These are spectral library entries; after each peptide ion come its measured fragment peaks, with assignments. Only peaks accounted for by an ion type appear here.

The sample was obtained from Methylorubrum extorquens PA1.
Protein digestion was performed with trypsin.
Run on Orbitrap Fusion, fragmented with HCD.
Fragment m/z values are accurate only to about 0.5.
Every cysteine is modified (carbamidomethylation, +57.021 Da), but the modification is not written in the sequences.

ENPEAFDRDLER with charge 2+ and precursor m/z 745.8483
mz[120.1]=8 = imm F / mz[175.1]=15 = y1 / mz[226.2]=7 = b2-H2O / mz[244.0]=5 = b2 / mz[417.1]=17 = y3 / mz[511.2]=26 = y8++ /
mz[624.5]=22 = y10++ / mz[681.2]=21 = y11++ / mz[688.4]=14 = y5 or b6 / mz[737.0]=100 = prec-H2O++ / mz[933.5]=6 = y7-NH3 / mz[1074.6]=9 = b9 /
mz[1298.7]=5 = b11-H2O / mz[1316.6]=7 = b11
Match probability: 0.99

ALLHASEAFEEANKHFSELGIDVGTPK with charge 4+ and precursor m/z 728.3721
mz[120.1]=100 = imm F / mz[185.2]=39 = b2 / mz[244.1]=35 = y2 / mz[501.3]=67 = y5 / mz[616.4]=55 = y6 / mz[691.5]=27 = y13-H2O++ /
mz[700.5]=34 = y13++ / mz[709.3]=34 = b19+++ / mz[722.3]=20 = b7 / mz[730.8]=23 = y20+++ / mz[786.6]=55 = y8 / mz[793.5]=37 = b8 /
mz[794.6]=23 = b8 isotope / mz[802.7]=29 = y22+++ / mz[872.2]=48 = y24+++ / mz[909.8]=22 = y25+++ / mz[940.5]=35 = b9 / mz[941.6]=21 = b9 isotope /
mz[985.9]=31 = y18++ / mz[1028.6]=22 = y10 / mz[1069.6]=20 = b10 / mz[1091.7]=32 = b20++ / mz[1115.7]=21 = y11
Match probability: 0.99

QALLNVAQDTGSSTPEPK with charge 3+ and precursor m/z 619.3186
mz[129.2]=14 = y1-H2O / mz[183.2]=16 = b2-NH3 / mz[200.1]=32 = b2 / mz[226.2]=12 = y2-H2O / mz[227.2]=15 = y2-NH3 / mz[244.1]=83 = y2 /
mz[313.2]=31 = b3 / mz[408.3]=13 = b4-H2O / mz[470.3]=52 = y4 / mz[523.4]=12 = b5-NH3 / mz[528.2]=27 = b10++ / mz[540.4]=40 = b5 /
mz[621.3]=32 = b6-H2O / mz[639.5]=40 = b6 / mz[658.4]=22 = y6 / mz[693.5]=15 = b7-NH3 / mz[710.6]=13 = b7 / mz[745.4]=37 = y7 /
mz[802.5]=100 = y8 / mz[903.6]=35 = y9 / mz[904.6]=12 = y9 isotope / mz[1018.5]=31 = y10 / mz[1019.6]=14 = y10 isotope
Match probability: 0.99